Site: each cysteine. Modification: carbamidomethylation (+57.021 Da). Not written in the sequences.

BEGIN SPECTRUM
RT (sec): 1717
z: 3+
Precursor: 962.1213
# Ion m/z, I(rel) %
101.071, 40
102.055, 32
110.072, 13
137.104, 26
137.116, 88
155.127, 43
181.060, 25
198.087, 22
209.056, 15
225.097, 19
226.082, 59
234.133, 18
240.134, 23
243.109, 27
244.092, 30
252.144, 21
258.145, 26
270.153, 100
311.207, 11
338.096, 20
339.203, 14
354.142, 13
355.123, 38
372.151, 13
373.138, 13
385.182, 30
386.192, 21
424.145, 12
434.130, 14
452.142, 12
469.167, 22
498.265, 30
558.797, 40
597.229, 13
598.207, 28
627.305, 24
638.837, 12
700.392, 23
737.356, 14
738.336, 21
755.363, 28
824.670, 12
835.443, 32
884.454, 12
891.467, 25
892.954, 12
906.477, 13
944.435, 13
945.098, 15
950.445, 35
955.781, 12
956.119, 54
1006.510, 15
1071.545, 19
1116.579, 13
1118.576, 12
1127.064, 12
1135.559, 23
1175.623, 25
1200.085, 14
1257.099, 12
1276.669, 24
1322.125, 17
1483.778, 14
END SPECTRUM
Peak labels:
  155.127 y1+ +K[Label:13C(6)15N(2)]
  270.153 y2+ +D
  385.182 y3+ +D
  498.265 y4+ +L
  627.305 y5+ +E
  755.363 y6+ +Q
  891.467 y7+ +K[Label:13C(6)15N(2)]
  1175.623 y10+ +GNL
  1276.669 y11+ +T
  638.837 y11++
  835.443 y14++ +K[Label:13C(6)15N(2)]EQ
  892.954 y15++ +D
  1006.510 y17++ +NL
  1135.559 y19++ +EE
  1200.085 y20++ +E
  1257.099 y21++ +N
  243.109 b2+ +QN
  372.151 b3+ +E
  137.116 y1-H2O+
  252.144 y2-H2O+
  737.356 y6-H2O+
  738.336 y6-NH3+
  884.454 y15-NH3++
  225.097 b2-H2O+
  226.082 b2-NH3+
  354.142 b3-H2O+
  355.123 b3-NH3+
  469.167 b4-NH3+
  597.229 b5-H2O+
  598.207 b5-NH3+
  101.071 a1+
  956.119 parent-H2O+++
  244.092 int NE
  373.138 int ENE
  102.055 Imm-E
Match: QNENEEENLDK[Label:13C(6)15N(2)]EQTGNLK[Label:13C(6)15N(2)]QELDDK[Label:13C(6)15N(2)] [99%]
Formula: C97[13C]18H186N28[15N]6O51 | Calculated mass: 2883.3432 Da | Error: -0.4 ppm | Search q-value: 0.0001 | From protein: ATP-dependent RNA helicase DDX24 (DDX24, Q9GZR7) | Protein positions: 353-376 | Observed mass: 2883.342 Da | Residues the ladder does not order: Q1-N2, N8-L9, K11-Q13, G15-L17

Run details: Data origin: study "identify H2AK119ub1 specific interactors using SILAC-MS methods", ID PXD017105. Taxon: Homo sapiens. SILAC-labelled 293T nuclear extract; pull-down with biotinylated H2A or H2AK119ub1 mononucleosomes on streptavidin beads; light and heavy eluates combined, in-gel digested; nano-LC-MS/MS on Easy nLC 1000 with Q Exactive. Sample details: strain: HEK293T; material: nuclear extract pull-down; extract: mononucleosome pull-down, in-gel digest; bait: H2AK119ub1 mononucleosome and unmodified H2A mononucleosome mixed. Proteins were subjected to digestion with trypsin. Instrument used: Q Exactive. Fragmentation used: HCD.